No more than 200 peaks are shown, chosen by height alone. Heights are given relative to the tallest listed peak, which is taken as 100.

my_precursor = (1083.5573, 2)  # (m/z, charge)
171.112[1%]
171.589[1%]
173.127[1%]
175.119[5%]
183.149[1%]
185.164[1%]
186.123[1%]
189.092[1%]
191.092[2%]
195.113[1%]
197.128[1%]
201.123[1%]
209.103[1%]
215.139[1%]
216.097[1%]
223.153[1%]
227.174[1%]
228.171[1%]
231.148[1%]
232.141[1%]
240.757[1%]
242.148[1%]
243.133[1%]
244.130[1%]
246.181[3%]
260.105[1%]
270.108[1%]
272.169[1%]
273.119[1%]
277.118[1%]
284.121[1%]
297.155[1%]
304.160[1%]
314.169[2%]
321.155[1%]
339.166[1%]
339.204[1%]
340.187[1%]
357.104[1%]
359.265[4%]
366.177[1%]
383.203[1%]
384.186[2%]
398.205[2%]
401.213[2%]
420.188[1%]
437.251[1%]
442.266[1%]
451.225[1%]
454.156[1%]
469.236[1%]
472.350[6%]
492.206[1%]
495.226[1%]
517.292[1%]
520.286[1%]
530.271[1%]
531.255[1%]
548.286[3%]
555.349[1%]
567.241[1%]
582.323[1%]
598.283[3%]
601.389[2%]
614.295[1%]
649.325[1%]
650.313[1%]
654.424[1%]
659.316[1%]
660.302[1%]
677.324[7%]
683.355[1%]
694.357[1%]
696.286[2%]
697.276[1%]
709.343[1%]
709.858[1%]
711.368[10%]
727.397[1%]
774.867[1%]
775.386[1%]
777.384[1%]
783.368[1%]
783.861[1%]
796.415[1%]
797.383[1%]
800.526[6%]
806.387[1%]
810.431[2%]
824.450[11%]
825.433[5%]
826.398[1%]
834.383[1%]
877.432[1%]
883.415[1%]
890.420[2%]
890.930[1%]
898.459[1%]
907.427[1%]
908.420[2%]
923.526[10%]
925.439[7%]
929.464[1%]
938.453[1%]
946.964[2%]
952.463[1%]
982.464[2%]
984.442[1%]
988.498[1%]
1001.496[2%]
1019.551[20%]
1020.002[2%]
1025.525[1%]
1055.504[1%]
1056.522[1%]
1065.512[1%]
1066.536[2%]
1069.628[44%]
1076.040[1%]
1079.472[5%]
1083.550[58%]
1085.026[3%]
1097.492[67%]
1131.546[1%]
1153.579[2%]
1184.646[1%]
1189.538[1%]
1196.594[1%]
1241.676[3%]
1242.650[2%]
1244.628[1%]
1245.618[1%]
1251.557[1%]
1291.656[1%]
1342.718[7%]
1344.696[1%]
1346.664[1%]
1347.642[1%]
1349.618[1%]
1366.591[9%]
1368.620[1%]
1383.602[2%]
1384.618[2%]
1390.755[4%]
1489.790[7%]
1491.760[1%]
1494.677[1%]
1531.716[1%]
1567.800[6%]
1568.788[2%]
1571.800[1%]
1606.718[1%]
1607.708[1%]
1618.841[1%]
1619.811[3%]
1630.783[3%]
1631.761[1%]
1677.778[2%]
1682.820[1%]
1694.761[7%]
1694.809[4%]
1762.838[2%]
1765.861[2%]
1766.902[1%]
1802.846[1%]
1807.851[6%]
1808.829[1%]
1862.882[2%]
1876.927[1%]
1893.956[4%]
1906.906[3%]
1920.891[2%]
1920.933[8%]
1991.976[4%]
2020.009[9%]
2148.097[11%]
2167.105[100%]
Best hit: KGSQFEFTGDPGDKAELLVK
Confidence in the match: very strong, 99%
Other candidates: none close
Formula: C97H152N24O32; Theoretical neutral mass: 2165.1004 Da; Error: -0.2 ppm; Share of listed intensity explained: 42%; Bonds covered: 17 of 19; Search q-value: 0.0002; Protein's organism: Streptomyces rimosus; Order not fixed by the main ion series: K1-G2, P11-G12
Peak annotations: 186.123 b2, 215.139 EL-CO internal, 216.097 SQ internal, 227.174 LL internal, 228.171 y2-H2O, 243.133 EL internal, 244.130 DK internal, 246.181 y2, 270.108 GDP internal, 273.119 GSQ internal, 277.118 FE internal, 314.169 AEL internal, 359.265 y3, 383.203 b4-H2O, 384.186 b4-NH3, 398.205 PGDK internal, 401.213 b4, 420.188 GSQF internal, 442.266 KAEL internal, 472.350 y4, 492.206 SQFE internal, 520.286 a5, 530.271 b5-H2O, 531.255 b5-NH3, 548.286 b5, 598.283 PGDKAE internal, 601.389 y5, 654.424 y6-H2O, 659.316 b6-H2O, 660.302 b6-NH3, 677.324 b6, 783.368 b15++, 800.526 y7, 806.387 b7-H2O, 907.427 b8-H2O, 908.420 b8-NH3, 925.439 b8, 952.463 b18-NH3++, 982.464 b9, 1001.496 b19-H2O++, 1069.628 y10, 1079.472 b10-H2O, 1097.492 b10, 1184.646 y11, 1241.676 y12, 1251.557 b12, 1342.718 y13, 1366.591 b13, 1489.790 y14, 1494.677 b14, 1618.841 y15, 1694.761 b16, 1807.851 b17, 1876.927 y17-NH3, 1893.956 y17, 1920.933 b18, 2020.009 b19

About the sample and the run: The sample was taken from Streptomyces rimosus subsp. rimosus. Sample details: material: cells. The peptides come from proteins digested with trypsin. Recorded on Q Exactive HF. The peak lists were processed by MaxQuant, which moves fragments of known charge to their 1+ m/z.